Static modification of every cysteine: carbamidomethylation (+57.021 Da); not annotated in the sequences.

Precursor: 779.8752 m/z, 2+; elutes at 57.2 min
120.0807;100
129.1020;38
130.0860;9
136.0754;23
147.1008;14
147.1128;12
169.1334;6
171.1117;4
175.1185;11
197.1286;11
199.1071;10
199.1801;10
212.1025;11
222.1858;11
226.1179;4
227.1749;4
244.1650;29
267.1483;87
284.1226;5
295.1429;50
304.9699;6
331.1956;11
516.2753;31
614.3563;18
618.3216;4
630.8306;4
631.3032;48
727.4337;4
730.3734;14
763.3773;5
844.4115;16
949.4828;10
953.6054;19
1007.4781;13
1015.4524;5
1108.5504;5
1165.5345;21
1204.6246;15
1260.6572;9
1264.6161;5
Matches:
1. FFVGTYNVN[Deamidated]GQSPK (confident)
Chemical formula: C72H103N17O22; Mass error: -6.7 ppm; Matched intensity: 71%; Cleavages seen: 10 of 13; Protein match: Type II inositol 1,4,5-trisphosphate 5-phosphatase (Inpp5b, Q8K337); Protein's organism: Mus musculus; Precursor neutral mass: 1557.736 Da
Ion assignments:
m/z 147.1128: y1
m/z 244.1650: y2
m/z 331.1956: y3
m/z 516.2753: y5
m/z 631.3032: y6
m/z 730.3734: y7
m/z 844.4115: y8
m/z 1007.4781: y9
m/z 1165.5345: y11
m/z 1264.6161: y12
m/z 295.1429: b2
m/z 129.1020: y1-H2O
m/z 130.0860: y1-NH3
m/z 267.1483: a2
m/z 120.0807: imm(F)
m/z 136.0754: imm(Y)

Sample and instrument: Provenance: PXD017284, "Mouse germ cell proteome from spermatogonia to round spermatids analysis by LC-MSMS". Species sampled: Mus musculus. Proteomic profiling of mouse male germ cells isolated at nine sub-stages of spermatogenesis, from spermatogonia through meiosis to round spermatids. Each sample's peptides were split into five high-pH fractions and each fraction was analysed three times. The sample: material: male germ cells; fraction: fraction 4. Digestion: trypsin. Acquisition details: instrument Q Exactive HF, fragmentation HCD.